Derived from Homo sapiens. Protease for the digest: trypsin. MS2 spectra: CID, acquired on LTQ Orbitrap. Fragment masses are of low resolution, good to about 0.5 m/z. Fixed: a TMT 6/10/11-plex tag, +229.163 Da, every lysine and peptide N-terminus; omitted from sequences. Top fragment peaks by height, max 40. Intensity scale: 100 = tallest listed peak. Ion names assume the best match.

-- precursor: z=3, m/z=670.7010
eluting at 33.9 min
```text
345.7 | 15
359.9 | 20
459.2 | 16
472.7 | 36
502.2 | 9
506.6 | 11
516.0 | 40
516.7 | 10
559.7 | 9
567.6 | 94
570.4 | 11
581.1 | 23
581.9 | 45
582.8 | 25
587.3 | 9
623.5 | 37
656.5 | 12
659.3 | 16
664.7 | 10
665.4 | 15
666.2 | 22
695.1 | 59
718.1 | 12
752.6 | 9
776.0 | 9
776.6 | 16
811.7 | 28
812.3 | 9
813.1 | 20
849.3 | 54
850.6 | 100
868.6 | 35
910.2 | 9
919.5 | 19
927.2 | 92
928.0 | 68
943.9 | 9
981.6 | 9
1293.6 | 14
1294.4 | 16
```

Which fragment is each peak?
359.9 b2^2, 472.7 b4^2, 516.0 b5^2, 581.1 b6^2, 587.3 b1, 623.5 y5, 664.7 precursor-H2O^3, 752.6 y6, 776.0 b9^2, 811.7 b10^2, 849.3 y7

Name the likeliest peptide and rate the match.
KMPQSMPEYALTR (confidence 99%)

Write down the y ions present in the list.
y5, y6 and y7.

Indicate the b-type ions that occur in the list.
b1, b2, b4, b5, b6, b9 and b10.

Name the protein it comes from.
Lon protease homolog 2, peroxisomal (LONP2, Q86WA8), residues 299 to 311.